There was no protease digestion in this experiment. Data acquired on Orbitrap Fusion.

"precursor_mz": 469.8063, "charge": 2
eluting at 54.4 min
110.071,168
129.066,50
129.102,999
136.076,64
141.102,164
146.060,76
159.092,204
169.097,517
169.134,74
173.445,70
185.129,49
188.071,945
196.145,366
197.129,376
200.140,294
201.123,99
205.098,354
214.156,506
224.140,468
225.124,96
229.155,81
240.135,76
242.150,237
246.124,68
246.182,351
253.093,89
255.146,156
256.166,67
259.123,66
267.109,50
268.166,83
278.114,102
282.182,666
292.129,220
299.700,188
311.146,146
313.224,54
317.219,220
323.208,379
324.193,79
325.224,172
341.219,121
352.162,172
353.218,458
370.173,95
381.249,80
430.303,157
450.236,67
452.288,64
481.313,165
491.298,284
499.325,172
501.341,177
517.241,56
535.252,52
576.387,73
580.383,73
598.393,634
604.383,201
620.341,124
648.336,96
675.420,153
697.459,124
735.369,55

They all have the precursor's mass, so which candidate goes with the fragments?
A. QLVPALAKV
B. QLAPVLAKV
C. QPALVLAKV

QLVPALAKV, choice A. b and y ions with a match: 9 for A, 5 for B and 3 for C.

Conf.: 99%
Fragment ions: a2 at 214.156; b2-H2O at 224.140; b2-NH3 at 225.124; y2-NH3 at 229.155; b2 at 242.150; y2 at 246.182; internal-ALA at 256.166; internal-VPA at 268.166; internal-PAL at 282.182; y6++ at 299.700; a3 at 313.224; y3 at 317.219; b3-H2O at 323.208; b3-NH3 at 324.193; b3 at 341.219; internal-PALA at 353.218; internal-LVPA at 381.249; y4 at 430.303; internal-PALAK at 481.313; b5-H2O at 491.298; y5 at 501.341; y6 at 598.393; b6-H2O at 604.383; b7-H2O at 675.420; y7 at 697.459